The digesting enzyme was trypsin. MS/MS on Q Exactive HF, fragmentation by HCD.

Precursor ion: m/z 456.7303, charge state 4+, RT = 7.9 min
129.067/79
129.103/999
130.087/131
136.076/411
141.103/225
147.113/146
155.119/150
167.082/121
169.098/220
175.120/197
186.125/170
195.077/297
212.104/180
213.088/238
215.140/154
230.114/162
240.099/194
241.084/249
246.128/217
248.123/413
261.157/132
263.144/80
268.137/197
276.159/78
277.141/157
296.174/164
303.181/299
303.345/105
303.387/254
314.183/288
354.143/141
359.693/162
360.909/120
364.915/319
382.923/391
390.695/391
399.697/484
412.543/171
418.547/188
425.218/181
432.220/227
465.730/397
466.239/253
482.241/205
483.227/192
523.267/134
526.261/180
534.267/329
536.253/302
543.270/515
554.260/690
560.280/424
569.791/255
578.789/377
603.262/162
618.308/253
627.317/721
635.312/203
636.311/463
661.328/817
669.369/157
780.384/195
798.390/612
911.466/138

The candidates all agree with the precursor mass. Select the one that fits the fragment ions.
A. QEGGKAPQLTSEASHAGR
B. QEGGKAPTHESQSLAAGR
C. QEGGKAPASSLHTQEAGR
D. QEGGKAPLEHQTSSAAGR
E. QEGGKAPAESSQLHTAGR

C - QEGGKAPASSLHTQEAGR. Matching b and y ions: 5 for A, 5 for B, 12 for C, 5 for D and 6 for E.

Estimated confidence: 99%
Fragment annotation: 175.12 (y1 +R), 303.18 (y3 +AG), 432.22 (y4 +E), 560.28 (y5 +Q), 661.33 (y6 +T), 798.39 (y7 +H), 399.70 (y7++), 911.47 (y8 +L), 543.27 (y10++ +SS), 578.79 (y11++ +A), 627.32 (y12++ +P), 418.55 (y12+++), 780.38 (y7-H2O), 390.70 (y7-H2O++), 534.27 (y10-H2O++), 569.79 (y11-H2O++), 618.31 (y12-H2O++), 240.10 (b2-H2O), 241.08 (b2-NH3), 354.14 (b4-H2O), 482.24 (b5-H2O), 483.23 (b5-NH3), 554.26 (b6-NH3), 277.14 (b6-H2O++), 230.11 (a2), 129.07 (int(AG)), 141.10 (int(AP-CO)), 169.10 (int(AP)), 186.13 (int(GK)), 314.18 (int(GGKA)), 425.22 (int(SSLH))